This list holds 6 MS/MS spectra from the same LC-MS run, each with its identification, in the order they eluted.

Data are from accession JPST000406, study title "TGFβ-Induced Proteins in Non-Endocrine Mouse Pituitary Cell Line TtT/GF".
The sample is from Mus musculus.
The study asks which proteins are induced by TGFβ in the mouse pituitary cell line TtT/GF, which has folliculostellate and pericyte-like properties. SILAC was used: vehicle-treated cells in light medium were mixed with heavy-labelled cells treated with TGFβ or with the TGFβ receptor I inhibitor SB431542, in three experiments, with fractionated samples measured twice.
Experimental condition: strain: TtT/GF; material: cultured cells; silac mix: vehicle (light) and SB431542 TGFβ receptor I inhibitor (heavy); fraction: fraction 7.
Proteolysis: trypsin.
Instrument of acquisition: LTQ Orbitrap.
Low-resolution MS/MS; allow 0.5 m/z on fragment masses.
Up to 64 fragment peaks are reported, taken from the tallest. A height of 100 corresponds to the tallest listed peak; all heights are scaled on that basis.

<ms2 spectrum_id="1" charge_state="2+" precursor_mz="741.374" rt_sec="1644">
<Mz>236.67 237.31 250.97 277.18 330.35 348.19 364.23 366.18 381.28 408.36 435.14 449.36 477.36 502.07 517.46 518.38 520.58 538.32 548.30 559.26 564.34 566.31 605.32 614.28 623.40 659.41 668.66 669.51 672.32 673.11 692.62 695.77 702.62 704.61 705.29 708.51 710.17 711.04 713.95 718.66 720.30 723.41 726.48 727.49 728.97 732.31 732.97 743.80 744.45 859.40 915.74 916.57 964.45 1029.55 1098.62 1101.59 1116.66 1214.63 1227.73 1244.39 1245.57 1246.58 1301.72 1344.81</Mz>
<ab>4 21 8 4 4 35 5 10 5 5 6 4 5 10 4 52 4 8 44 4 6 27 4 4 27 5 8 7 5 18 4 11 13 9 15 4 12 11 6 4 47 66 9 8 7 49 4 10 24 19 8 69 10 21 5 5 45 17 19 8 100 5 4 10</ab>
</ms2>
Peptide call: HVESIGDPEHISR(+6)
Est. probability: 0.99
Runners-up: -
Formula: C56[13C]6H98N20O22
Fragment annotation: b2 237.31, b3-H2O 348.19, y3-NH3 364.23, b3 366.18, y3 381.28, b4-H2O 435.14, y4 518.38, a5 538.32, b5-H2O 548.30, b5 566.31, b6-H2O 605.32, b6 623.40, y12²⁺ 673.11, b7-H2O 720.30, y6-H2O 726.48, parent-H2O²⁺ 732.31, y6 744.45, y7 859.40, y8 916.57, b9 964.45, y9 1029.55, y10-H2O 1098.62, b10 1101.59, y10 1116.66, b11 1214.63, y11-H2O 1227.73, y11 1245.57, y11 M+1 1246.58, b12 1301.72, y12 1344.81

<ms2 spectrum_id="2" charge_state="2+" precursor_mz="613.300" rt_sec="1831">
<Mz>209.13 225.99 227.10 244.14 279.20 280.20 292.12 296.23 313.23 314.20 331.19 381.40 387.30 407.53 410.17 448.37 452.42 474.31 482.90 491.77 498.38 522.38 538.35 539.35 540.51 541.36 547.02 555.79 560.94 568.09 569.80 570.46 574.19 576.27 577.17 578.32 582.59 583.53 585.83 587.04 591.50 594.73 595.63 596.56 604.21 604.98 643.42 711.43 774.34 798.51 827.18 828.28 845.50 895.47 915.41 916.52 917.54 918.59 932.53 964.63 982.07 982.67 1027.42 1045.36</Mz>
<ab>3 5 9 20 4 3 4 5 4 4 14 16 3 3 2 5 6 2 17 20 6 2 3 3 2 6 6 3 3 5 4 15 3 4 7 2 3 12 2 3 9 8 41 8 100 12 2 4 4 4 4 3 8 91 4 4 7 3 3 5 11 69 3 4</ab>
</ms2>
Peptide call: DQSPSQMASLR(+6)
Est. probability: 0.99
Runners-up: -
Formula: C42[13C]6H82N16O19S
Fragment annotation: b2-NH3 227.10, b2 244.14, b3-H2O 313.23, b3 331.19, y3 381.40, b4-H2O 410.17, y4 452.42, y9-H2O²⁺ 482.90, y9²⁺ 491.77, b5-NH3 498.38, y5 583.53, parent-H2O²⁺ 604.21, b6 643.42, y6 711.43, b7 774.34, y7 798.51, b8 845.50, y8 895.47, b9-NH3 915.41, b9 932.53, y9-H2O 964.63, y9 982.67

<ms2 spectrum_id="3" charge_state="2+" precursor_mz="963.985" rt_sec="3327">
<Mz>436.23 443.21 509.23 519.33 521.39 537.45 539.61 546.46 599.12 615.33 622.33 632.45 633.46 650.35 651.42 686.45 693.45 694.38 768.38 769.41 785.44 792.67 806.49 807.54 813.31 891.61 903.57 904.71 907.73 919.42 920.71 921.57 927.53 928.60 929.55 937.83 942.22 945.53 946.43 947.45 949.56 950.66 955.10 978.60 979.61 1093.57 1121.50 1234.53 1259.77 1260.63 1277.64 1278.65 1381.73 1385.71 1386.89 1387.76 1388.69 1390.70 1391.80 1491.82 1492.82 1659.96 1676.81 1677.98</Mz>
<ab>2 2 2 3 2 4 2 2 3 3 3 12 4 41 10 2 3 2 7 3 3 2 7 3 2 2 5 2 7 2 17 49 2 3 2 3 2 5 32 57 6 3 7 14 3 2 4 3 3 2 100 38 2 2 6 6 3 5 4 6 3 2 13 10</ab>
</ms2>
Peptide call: IHGQTIPSDGDIFTYTR(+6)
Est. probability: 0.99
Runners-up: -
Formula: C79[13C]6H129N23O28
Fragment annotation: b4 436.23, b5-H2O 519.33, b5 537.45, y4 546.46, a6 622.33, b6-H2O 632.45, b6 650.35, b6 M+1 651.42, y5 693.45, y6 806.49, y6 M+1 807.54, y7-H2O 903.57, y7-H2O M+1 904.71, y7 921.57, b9 949.56, b9 M+1 950.66, parent-H2O²⁺ 955.10, y8 978.60, y8 M+1 979.61, b11 1121.50, b12 1234.53, y11-H2O 1259.77, y11 1277.64, y11 M+1 1278.65, b13 1381.73, y12 1390.70, y12 M+1 1391.80, y13 1491.82, y13 M+1 1492.82, y15 1676.81, y15 M+1 1677.98

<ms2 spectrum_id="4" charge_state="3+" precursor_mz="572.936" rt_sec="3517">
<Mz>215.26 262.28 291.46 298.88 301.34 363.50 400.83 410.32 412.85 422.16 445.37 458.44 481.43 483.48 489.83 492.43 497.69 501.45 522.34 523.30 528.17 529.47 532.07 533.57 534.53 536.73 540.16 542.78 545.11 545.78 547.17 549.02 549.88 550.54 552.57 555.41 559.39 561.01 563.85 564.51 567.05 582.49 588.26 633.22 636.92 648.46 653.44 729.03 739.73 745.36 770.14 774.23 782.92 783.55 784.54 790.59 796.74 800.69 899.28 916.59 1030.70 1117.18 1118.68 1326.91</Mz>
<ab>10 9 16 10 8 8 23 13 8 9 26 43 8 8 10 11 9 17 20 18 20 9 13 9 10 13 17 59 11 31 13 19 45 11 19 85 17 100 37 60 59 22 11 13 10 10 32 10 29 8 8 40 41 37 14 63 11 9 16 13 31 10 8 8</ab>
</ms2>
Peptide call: HTTSIFDDFAHYEK(+6)
Est. probability: 0.99
Runners-up: -
Formula: C72[13C]6H107N19O25
Fragment annotation: y6²⁺ 400.83, y3 445.37, y7²⁺ 458.44, b5-H2O or b13³⁺ 522.34, b10-H2O²⁺ 559.39, parent-H2O³⁺ 567.05, y4 582.49, b11²⁺ or y10-H2O²⁺ 636.92, y5 653.44, b13-H2O²⁺ 774.23, b13²⁺ 782.92, y13²⁺ 790.59, y6 800.69, y8 1030.70

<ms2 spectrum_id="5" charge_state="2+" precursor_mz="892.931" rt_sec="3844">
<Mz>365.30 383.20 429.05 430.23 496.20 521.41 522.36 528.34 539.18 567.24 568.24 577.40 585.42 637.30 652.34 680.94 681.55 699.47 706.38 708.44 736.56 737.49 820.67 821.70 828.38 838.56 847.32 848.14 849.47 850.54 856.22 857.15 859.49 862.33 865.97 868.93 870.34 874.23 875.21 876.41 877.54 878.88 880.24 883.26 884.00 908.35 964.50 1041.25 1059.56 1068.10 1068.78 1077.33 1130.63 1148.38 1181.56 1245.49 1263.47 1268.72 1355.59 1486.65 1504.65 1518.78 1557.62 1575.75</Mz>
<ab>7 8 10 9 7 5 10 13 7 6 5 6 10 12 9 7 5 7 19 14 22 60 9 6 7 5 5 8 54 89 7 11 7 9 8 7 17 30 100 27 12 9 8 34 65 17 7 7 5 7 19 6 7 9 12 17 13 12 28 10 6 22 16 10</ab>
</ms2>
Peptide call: EHYSSLC(cam)SLADQLAGK(+6)
Est. probability: 0.99
Runners-up: -
Formula: C69[13C]6H119N21O27S
Fragment annotation: y5 522.36, b9²⁺ 539.18, y6 637.30, b6-H2O 699.47, y7 708.44, y15²⁺ 828.38, a7 849.47, b7-H2O 859.49, parent-H2O²⁺ 884.00, y9 908.35, b8 964.50, b9-H2O 1059.56, b9 1077.33, b10-H2O 1130.63, b10 1148.38, y11 1181.56, b11-H2O 1245.49, b11 1263.47, y12 1268.72, y13 1355.59, b13-H2O 1486.65, b13 1504.65, y14 1518.78, b14-H2O 1557.62, b14 1575.75

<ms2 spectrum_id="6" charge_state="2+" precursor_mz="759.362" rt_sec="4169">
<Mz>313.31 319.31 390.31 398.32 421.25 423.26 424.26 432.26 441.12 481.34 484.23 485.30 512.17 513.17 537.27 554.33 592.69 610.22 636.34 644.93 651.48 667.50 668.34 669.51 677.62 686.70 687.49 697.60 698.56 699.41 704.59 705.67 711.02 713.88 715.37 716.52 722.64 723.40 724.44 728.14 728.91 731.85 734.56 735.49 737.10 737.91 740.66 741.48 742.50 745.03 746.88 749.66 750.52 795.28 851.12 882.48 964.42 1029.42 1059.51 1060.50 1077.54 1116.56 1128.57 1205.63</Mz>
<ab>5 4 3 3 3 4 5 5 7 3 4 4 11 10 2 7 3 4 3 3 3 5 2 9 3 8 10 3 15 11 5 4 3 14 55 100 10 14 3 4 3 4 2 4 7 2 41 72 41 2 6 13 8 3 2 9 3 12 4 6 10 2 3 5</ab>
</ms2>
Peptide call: NDC(cam)VFSQLLQC(cam)K(+6)
Est. probability: 0.99
Runners-up: -
Formula: C57[13C]6H102N18O21S2
Fragment annotation: y2 313.31, b3 390.31, y3-H2O 423.26, y3-NH3 424.26, y3 441.12, y4-NH3 537.27, y4 554.33, b5 636.34, y5 667.50, y5 M+1 668.34, b6 723.40, b6 M+1 724.44, y7 882.48, b8 964.42, y8 1029.42, b9-H2O 1059.51, b9-NH3 1060.50, b9 1077.54, y9 1128.57, b10 1205.63